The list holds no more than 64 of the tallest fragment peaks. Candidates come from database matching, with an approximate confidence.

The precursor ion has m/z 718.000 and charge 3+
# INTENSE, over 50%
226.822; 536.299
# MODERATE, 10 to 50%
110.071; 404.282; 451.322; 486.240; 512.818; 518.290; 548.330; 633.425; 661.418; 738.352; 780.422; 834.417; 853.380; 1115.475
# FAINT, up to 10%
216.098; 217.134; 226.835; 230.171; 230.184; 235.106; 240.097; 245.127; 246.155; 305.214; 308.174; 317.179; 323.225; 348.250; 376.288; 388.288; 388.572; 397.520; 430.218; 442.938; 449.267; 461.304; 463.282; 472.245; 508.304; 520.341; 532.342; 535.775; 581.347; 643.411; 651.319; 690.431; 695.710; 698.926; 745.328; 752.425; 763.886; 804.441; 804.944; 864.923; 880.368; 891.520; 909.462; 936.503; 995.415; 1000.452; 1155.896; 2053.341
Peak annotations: 246.16 y2 +AR, 651.32 y5 +QNY, 738.35 y6 +S, 853.38 y7 +D, 1000.45 y8 +F, 1115.48 y9 +D, 449.27 b2 +(tmtpro)-GS, 536.30 b3 +S, 780.42 b5 +PF, 909.46 b6 +E, 518.29 b3-H2O, 508.30 a3, 752.43 a5, 305.21 cleaved tag
Candidate sequences:
  (tmtpro)-GSSPFEQDFDSQNYAR (very high)
Matched intensity: 29% | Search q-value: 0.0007 | From protein: Uncharacterized protein (Bd0551, Q6MQC4)

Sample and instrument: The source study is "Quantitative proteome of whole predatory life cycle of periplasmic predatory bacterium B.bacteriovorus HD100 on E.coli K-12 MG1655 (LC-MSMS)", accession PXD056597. Sample organism: Bdellovibrio bacteriovorus HD100. Experimental condition: strain: HD100 and K-12 MG1655; material: cell pellet; genotype: wild type; medium: Ca/HEPES buffer. Cleavage enzyme: trypsin. Measurements were performed with Orbitrap Fusion Lumos as the instrument.